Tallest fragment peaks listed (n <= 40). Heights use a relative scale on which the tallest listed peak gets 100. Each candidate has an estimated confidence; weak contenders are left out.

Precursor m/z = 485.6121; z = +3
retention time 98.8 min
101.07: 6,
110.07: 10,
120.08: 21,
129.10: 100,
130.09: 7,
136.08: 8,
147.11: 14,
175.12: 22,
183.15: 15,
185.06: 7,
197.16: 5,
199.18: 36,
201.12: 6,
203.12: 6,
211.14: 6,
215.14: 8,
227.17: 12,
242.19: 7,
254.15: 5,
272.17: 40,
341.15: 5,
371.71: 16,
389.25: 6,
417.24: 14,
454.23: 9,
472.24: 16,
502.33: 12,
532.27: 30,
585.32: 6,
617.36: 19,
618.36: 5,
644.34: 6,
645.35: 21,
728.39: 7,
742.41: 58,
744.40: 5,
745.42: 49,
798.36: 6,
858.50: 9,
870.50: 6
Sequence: DDKLLKPLDLER
Confidence in the match: 99%
Molecular formula: C64H111N17O21
Theoretical neutral mass: 1453.8140 Da
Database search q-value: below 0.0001
Protein match: ERAD-associated E3 ubiquitin-protein ligase DOA10 (SSM4, P40318)
Protein positions: 916-927
Species: Saccharomyces cerevisiae
Assignments: {"175.12": "y1", "341.15": "b3-18", "371.71": "y6^2", "417.24": "y3", "454.23": "b4-18", "472.24": "b4", "532.27": "y4", "585.32": "b5", "645.35": "y5", "742.41": "y6", "870.50": "y7"}

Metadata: The sample material stems from Saccharomyces cerevisiae. The sample: material: whole cell lysate, affinity pulldown eluate; medium: YPD; time: mid-exponential phase. Digestion of the proteins employed trypsin. For these measurements the instrument was Q Exactive.